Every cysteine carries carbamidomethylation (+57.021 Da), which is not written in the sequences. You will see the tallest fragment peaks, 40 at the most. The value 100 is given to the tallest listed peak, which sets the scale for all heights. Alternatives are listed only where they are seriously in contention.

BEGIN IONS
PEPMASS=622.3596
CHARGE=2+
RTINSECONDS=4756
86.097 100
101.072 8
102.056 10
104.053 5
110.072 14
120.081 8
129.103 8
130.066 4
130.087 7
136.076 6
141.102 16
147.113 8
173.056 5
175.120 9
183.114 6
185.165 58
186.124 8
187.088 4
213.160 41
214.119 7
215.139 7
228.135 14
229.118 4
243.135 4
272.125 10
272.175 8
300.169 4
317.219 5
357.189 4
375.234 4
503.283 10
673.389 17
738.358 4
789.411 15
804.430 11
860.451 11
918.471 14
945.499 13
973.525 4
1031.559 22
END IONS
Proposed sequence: IVLNMGIGEAVK
ID confidence: very high, 99%
Modifications: none
Molecular formula: C55H98N14O16S
Precursor mass error: +3.3 ppm
Bonds covered: 7 of 11
From protein: Large ribosomal subunit protein uL5 (rplE, A1B039)
Location: 41-52
Order taken from the database: I1-V2, G6-I7, G8-E9, A10-V11
Explained peaks: [(86.097, "imm(L/I)"), (102.056, "imm(E)"), (104.053, "imm(M)"), (129.103, "y1-H2O"), (130.087, "y1-NH3"), (147.113, "y1"), (185.165, "a2"), (213.160, "b2"), (228.135, "LN internal"), (317.219, "y3"), (503.283, "y5"), (673.389, "y7"), (804.430, "y8"), (918.471, "y9"), (1031.559, "y10")]
Probably co-isolated: GDVIAEVADLSR (2+, m/z 622.83): b2 173.056, y1 175.120, b3 272.125, y3 375.234, y7 789.411, y8 860.451

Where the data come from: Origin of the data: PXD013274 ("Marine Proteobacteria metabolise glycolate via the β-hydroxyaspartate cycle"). Source organism: Paracoccus denitrificans PD1222. Sample conditions: strain: PD1222; material: cells; time: mid-exponential phase; extract: SDS lysate, tryptic peptides (SP3). Digested with trypsin. Spectrometer: Q Exactive.